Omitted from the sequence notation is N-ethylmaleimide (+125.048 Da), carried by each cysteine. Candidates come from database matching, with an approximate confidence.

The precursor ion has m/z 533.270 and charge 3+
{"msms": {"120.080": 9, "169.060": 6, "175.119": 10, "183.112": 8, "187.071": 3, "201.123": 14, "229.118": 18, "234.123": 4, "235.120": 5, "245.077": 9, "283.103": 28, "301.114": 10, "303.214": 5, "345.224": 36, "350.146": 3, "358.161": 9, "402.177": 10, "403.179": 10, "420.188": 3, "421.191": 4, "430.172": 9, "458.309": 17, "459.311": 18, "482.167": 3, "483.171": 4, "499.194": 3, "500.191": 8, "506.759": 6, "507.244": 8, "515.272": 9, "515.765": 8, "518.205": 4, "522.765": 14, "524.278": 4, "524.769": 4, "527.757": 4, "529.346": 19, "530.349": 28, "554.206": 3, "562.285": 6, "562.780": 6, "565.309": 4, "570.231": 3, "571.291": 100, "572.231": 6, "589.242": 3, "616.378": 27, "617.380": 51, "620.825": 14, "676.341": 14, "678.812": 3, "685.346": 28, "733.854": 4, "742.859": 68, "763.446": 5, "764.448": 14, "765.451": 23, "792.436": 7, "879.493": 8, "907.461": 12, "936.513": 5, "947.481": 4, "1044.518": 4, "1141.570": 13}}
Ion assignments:
* 303.214 = y2 +RK
* 565.309 = y4 +FD
* 792.436 = y6 +NL
* 907.461 = y7 +D
* 1044.518 = y8 +H
* 522.765 = y8(2+)
* 1141.570 = y9 +P
* 571.291 = y9(2+)
* 620.825 = y10(2+) +V
* 685.346 = y11(2+) +E
* 742.859 = y12(2+) +D
* 229.118 = b2 +LD
* 358.161 = b3 +E
* 562.285 = y9-H2O(2+)
* 562.780 = y9-NH3(2+)
* 676.341 = y11-H2O(2+)
* 733.854 = y12-H2O(2+)
* 201.123 = a2
* 235.120 = internal PH
* 245.077 = internal DE
* 350.146 = internal PHD
* 120.080 = F immonium
Plausible peptides: {"LDEVPHDNLFDRK": "high, 99%"}
Formula: C70H108N20O23 | Theoretical neutral mass: 1596.7896 Da | Explained intensity: 45% | Precursor neutral mass: 1596.788 Da | Cleavage: one end was not made by the enzyme

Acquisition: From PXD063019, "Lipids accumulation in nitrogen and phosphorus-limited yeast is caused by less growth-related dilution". Species listed for the study: Yarrowia lipolytica and Rhodotorula toruloides. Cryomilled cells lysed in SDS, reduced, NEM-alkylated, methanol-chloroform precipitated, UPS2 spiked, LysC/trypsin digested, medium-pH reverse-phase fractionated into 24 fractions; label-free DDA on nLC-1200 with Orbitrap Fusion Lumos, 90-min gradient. The sample was digested using trypsin. Precursor fragmentation: HCD.